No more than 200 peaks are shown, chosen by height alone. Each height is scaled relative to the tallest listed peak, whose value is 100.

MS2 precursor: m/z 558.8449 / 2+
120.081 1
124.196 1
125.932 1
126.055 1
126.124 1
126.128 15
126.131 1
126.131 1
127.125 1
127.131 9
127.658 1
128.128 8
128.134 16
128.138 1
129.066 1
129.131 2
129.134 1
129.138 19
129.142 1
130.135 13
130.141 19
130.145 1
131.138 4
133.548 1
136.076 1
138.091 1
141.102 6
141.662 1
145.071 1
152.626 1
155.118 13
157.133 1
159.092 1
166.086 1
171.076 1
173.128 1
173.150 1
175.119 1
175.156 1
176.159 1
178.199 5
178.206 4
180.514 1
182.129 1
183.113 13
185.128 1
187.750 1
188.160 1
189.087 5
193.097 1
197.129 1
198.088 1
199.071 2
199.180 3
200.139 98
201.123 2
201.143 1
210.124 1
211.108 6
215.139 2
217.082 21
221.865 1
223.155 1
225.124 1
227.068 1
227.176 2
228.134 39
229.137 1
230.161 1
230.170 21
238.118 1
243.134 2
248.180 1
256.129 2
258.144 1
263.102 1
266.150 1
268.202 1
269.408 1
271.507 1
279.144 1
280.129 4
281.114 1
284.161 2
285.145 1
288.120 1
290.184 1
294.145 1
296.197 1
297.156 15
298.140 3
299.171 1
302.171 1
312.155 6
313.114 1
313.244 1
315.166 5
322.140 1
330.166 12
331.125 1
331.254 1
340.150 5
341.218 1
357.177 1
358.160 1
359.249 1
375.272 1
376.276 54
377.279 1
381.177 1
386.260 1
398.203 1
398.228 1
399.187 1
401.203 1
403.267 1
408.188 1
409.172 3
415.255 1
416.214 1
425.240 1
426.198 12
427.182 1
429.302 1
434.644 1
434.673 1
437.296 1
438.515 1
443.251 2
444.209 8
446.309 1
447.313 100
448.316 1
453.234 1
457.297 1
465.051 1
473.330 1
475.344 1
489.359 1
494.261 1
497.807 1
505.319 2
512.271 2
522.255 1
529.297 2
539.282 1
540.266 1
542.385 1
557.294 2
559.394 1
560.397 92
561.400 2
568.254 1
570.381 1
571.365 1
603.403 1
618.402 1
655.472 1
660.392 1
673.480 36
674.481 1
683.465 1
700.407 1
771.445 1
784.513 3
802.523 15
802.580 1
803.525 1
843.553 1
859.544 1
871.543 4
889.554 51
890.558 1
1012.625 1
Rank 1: NISEIIAK(+229.16) (almost certain)
PTMs: a TMT 6/10/11-plex tag on K8
Theoretical neutral mass: 1115.6753 Da
Precursor mass error: -0.1 ppm
Bond coverage: 5 of 7
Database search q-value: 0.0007
Protein match: V-type proton ATPase subunit C 1 (Atp6v1c1, Q9Z1G3)
Position in protein: 120-127
Species: Mus musculus
Neutral mass: 1115.675 Da
Residues whose order the peaks leave open: N1-I2
Peak annotations: 376.276 is y1 +K(+229.16) | 447.313 is y2 +A | 673.480 is y4 +II | 802.523 is y5 +E | 889.554 is y6 +S | 228.134 is b2 +NI | 315.166 is b3 +S | 444.209 is b4 +E | 359.249 is y1-17 | 429.302 is y2-18 | 542.385 is y3-18 | 655.472 is y4-18 | 784.513 is y5-18 | 871.543 is y6-18 | 210.124 is b2-18 | 211.108 is b2-17 | 297.156 is b3-18 | 298.140 is b3-17 | 426.198 is b4-18 | 427.182 is b4-17 | 539.282 is b5-18 | 540.266 is b5-17 | 200.139 is a2 | 416.214 is a4 | 157.133 is internal IA-28 | 173.128 is internal IS-28 | 183.113 is internal IS-18 | 185.128 is internal IA | 189.087 is internal SE-28 | 199.071 is internal SE-18 | 199.180 is internal II-28 | 201.123 is internal IS | 215.139 is internal EI-28 | 217.082 is internal SE | 225.124 is internal EI-18 | 227.176 is internal II | 243.134 is internal EI | 312.155 is internal ISE-18 | 330.166 is internal ISE | 443.251 is internal ISEI | 230.170 is whole tag | 126.124 is reporter ion | 126.128 is reporter ion | 126.131 is reporter ion | 126.131 is reporter ion | 127.125 is reporter ion | 127.131 is reporter ion | 128.128 is reporter ion | 128.134 is reporter ion | 128.138 is reporter ion | 129.131 is reporter ion | 129.134 is reporter ion | 129.138 is reporter ion | 129.142 is reporter ion | 130.135 is reporter ion | 130.141 is reporter ion | 130.145 is reporter ion | 131.138 is reporter ion | 201.143 is a2+i | 229.137 is b2+i | 377.279 is y1+i | 448.316 is y2+i | 674.481 is y4+i | 803.525 is y5+i | 890.558 is y6+i

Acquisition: Sample origin: Mus musculus. Conditions of this sample: run type: fraction series; material: liver; genotype: Hlcs floxed; time: 24 h fasted; tmt mix: eGFP-injected control and iCre-injected Hlcs liver knockout; fraction: 14. For digestion, trypsin was used. Instrument: Orbitrap Fusion Lumos, HCD.